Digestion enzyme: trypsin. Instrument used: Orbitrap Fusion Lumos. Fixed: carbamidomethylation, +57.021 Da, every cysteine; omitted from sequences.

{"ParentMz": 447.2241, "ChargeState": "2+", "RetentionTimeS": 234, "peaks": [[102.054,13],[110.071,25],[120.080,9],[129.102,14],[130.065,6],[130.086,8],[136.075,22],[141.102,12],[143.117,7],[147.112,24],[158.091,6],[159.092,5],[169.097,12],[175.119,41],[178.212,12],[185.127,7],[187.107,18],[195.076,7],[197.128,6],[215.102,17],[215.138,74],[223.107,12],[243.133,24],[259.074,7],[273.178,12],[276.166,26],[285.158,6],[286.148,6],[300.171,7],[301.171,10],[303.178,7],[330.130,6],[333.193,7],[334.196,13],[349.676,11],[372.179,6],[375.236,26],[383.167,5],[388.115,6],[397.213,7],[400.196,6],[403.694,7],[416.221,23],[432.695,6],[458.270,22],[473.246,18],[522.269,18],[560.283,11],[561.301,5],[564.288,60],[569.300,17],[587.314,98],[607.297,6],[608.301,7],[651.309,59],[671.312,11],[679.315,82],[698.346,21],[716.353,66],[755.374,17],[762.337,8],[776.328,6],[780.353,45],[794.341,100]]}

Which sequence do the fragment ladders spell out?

In neutral form, the 2+ precursor at m/z 447.2241 has a mass of 892.434 Da.

y ions in order from the C-terminus, measured from water plus a proton (19.018):
y1 175.119: +156.101 = R
y2 276.166: +101.047 = T
y3 375.236: +99.070 = V
y4 522.269: +147.033 = M(+15.99)
y5 651.309: +129.040 = E
y6 780.353: +129.044 = E
MH+ - last y ion: 113.09 = L/I

b series, N-terminal end first, starting from the mass of a proton (1.007):
b2 243.133: +242.126 = possibly E + L/I, or K + N
b3 372.179: +129.046 = E

Calculated mass 892.432 Da; matched peptide LEEM[Oxidation]VTR. Telling L from I takes more than these masses.

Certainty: confident
Ions assigned:
y5-CH4SO 587.31
a2 215.14
y6-CH4SO 716.35
y5 651.31
y6 780.35
y1 175.12
y2 276.17
y3 375.24
b2 243.13
y4-CH4SO 458.27
y4 522.27
imm E 102.05
y6-H2O 762.34
b3 372.18
y1-NH3 158.09